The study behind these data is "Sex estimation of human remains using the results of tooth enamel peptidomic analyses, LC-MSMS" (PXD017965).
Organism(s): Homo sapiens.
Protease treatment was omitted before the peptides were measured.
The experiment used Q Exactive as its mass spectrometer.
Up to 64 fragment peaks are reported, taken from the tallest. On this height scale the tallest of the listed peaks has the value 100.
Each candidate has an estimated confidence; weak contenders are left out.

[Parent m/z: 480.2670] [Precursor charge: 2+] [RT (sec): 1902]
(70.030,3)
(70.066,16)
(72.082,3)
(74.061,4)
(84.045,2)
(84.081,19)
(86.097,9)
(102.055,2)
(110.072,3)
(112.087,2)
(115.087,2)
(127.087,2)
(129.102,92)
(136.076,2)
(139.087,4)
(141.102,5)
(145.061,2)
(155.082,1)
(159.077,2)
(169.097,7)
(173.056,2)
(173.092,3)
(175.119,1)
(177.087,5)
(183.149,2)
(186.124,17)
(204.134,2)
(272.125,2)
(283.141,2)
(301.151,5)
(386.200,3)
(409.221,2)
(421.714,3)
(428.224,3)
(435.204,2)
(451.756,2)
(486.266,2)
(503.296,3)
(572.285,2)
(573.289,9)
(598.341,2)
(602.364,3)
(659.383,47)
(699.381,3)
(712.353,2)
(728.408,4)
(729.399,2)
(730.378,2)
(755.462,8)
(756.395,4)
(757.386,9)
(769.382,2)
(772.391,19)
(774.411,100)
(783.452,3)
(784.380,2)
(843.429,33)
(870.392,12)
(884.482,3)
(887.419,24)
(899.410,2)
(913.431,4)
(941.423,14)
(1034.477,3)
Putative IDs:
#1 GKDGVRGLTG, 99%
Mods: none; Chemical formula: C39H70N14O14; Error: -0.2 ppm; Explained intensity: 46%; Protein: Collagen alpha-1(I) chain (COL1A1, P02452); Protein's organism: Homo sapiens; Order taken from the database: R6-L8, T9-G10
Labelled peaks: y2 177.087; y5 503.296; y6 602.364; y7 659.383; y8 774.411; y9 2+ 451.756; b2 186.124; b3 301.151; b8 783.452; y2-H2O 159.077; y5-NH3 486.266; y8-H2O 756.395; y8-NH3 757.386; b2-NH3 169.097; b3-H2O 283.141; internal DG-CO 145.061; internal DG 173.056; internal DGV 272.125; internal DGVR 428.224; V immonium 72.082; T immonium 74.061; K-NH3 immonium 84.081; L/I immonium 86.097; R-NH3 immonium 112.087